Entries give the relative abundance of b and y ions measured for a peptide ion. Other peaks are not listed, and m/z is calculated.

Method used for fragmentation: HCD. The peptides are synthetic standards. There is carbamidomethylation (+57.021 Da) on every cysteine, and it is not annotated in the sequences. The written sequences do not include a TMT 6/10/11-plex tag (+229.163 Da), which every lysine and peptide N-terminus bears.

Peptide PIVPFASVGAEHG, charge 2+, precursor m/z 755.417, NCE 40
1297.735 [2] b11;
1168.693 [3] b10;
1097.656 [5] b9;
1040.634 [3] b8;
971.458 [4] y10;
941.566 [16] b7;
854.534 [13] b6;
783.497 [18] b5;
727.337 [2] y8;
656.300 [4] y7;
569.268 [2] y6;
539.375 [100] b3;
470.199 [11] y5;
440.307 [71] b2;
413.178 [4] y4;
342.141 [8] y3;
327.223 [3] b1;
213.098 [70] y2

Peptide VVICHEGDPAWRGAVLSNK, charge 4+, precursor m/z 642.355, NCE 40
1139.572 [4] b8;
1024.545 [2] b7;
1013.510 [2] y16^2;
933.495 [4] y15^2;
917.562 [9] y7;
864.965 [10] y14^2;
860.540 [2] y6;
838.481 [3] b5;
800.444 [12] y13^2;
789.503 [3] y5;
771.933 [2] y12^2;
747.374 [1] b11^2;
714.420 [100] y11^2;
701.422 [44] b4;
690.435 [9] y4;
665.893 [1] y10^2;
654.334 [3] b10^2;
630.375 [2] y9^2;
622.666 [1] y15^3;
618.816 [1] b9^2;
577.351 [16] y3;
570.289 [15] b8^2;
541.391 [45] b3;
537.335 [1] y8^2;
512.776 [3] b7^2;
490.319 [6] y2;
484.265 [8] b6^2;
428.307 [42] b2;
419.744 [8] b5^2;
376.276 [16] y1;
329.239 [19] b1

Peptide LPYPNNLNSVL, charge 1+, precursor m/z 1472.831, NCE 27
1341.736 [36] b10;
1242.668 [18] b9;
1155.636 [16] b8;
1130.584 [100] y10;
1041.593 [21] b7;
1033.531 [3] y9;
928.509 [14] b6;
870.468 [45] y8;
814.466 [8] b5;
603.370 [53] b3;
440.307 [4] b2;
343.254 [24] b1

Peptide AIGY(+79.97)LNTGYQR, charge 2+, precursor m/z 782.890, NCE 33
1390.661 [17] b10;
1264.572 [27] y10;
1262.602 [13] b9;
1151.488 [36] y9;
1099.539 [10] b8;
1094.467 [4] y8;
1042.517 [6] b7;
941.469 [17] b6;
851.437 [10] y7;
827.427 [13] b5;
738.353 [10] y6;
714.343 [21] b4;
632.790 [3] y10^2;
624.310 [19] y5;
523.262 [22] y4;
471.313 [15] b3;
466.241 [10] y3;
414.291 [67] b2;
303.178 [18] y2;
301.207 [100] b1;
175.119 [57] y1